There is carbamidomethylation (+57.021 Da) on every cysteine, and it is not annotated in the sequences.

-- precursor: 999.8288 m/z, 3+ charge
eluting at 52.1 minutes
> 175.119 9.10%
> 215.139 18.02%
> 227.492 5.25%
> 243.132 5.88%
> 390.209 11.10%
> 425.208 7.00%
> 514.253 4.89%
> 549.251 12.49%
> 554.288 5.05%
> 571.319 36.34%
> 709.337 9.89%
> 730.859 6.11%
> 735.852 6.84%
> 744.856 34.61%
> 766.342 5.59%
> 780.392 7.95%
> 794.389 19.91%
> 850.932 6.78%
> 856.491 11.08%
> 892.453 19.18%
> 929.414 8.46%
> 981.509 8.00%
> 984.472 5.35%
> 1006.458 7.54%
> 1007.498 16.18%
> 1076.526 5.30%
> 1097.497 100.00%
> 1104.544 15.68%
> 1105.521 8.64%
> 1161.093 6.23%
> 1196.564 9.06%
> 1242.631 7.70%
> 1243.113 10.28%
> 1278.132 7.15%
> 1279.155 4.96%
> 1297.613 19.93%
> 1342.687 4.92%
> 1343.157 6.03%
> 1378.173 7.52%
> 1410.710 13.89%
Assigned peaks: none made
Top hit: unknown
Neutral mass: 2996.465 Da

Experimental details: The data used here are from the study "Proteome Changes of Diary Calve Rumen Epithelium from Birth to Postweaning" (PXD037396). The sample was sourced from Bos taurus. Recorded for this sample: strain: Holstein; material: rumen epithelium. For digestion, trypsin was used. Fragmentation was carried out by HCD, with Q Exactive HF as the instrument.